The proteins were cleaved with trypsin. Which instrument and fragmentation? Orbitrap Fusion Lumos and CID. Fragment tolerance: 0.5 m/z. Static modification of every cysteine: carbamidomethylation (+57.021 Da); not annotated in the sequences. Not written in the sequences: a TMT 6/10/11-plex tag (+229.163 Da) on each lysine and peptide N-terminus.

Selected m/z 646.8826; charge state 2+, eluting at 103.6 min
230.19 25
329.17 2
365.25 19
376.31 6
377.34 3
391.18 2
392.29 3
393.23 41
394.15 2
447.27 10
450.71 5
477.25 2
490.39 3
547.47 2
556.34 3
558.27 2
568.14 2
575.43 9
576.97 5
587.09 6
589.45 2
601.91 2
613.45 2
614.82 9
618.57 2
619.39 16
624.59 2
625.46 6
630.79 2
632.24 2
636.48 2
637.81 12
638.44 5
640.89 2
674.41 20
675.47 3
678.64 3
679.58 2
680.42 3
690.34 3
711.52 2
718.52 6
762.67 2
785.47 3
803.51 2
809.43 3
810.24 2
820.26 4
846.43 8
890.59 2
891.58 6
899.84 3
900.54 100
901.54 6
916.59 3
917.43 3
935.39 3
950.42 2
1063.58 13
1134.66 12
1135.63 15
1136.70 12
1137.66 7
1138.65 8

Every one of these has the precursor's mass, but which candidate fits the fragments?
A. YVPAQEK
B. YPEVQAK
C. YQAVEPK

Choose B, YPEVQAK.

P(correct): 99%
Ion assignments:
m/z 365.25: a1
m/z 376.31: y1
m/z 393.23: b1
m/z 394.15: b1 isotope
m/z 447.27: y2
m/z 490.39: b2
m/z 575.43: y3
m/z 619.39: b3
m/z 637.81: parent-H2O++
m/z 674.41: y4
m/z 675.47: y4 isotope
m/z 718.52: b4
m/z 785.47: y5-H2O
m/z 803.51: y5
m/z 846.43: b5
m/z 900.54: y6
m/z 901.54: y6 isotope
m/z 917.43: b6